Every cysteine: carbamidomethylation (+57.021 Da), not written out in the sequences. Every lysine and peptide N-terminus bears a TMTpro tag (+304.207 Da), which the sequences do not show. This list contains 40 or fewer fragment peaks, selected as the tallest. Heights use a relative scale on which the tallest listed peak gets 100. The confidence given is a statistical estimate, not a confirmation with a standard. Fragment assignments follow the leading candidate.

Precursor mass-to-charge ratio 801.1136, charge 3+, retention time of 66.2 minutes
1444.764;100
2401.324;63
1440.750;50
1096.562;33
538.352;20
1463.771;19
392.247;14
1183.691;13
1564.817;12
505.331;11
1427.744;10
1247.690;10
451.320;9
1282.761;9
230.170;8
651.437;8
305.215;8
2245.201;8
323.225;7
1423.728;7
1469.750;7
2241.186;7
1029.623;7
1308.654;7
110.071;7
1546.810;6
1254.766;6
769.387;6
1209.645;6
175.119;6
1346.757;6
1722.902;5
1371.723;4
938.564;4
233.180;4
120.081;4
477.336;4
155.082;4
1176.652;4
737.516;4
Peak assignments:
* 305.215 = whole tag
* 451.320 = y_1+
* 538.352 = y_2+
* 651.437 = y_3+
* 737.516 = b_1+
* 938.564 = y_5+
* 1029.623 = b_3+
* 1463.771 = b_7+
* 1546.810 = b_8-H2O+
* 1564.817 = b_8+
* 2401.324 = prec+
Best candidate: KYEMTSDTWISK (prob. 0.99)
Modified residues: only the fixed ones | Elemental formula: C90[13C]21H176N18[15N]6O31S | Mass error: +0.4 ppm | Measured neutral mass: 2400.319 Da

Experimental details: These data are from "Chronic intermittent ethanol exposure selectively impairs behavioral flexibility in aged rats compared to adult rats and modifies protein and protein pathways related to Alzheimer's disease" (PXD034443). The sample is from Rattus norvegicus. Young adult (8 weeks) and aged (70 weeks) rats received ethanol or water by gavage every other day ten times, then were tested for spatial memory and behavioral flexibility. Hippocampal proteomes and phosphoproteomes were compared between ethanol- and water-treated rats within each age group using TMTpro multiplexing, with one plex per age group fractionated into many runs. The sample: material: hippocampus; time: young adult (8 weeks old at start); tmt mix: ethanol gavage and water gavage rats; fraction: 11. Proteins were cut into peptides with trypsin. Spectra from Q Exactive HF.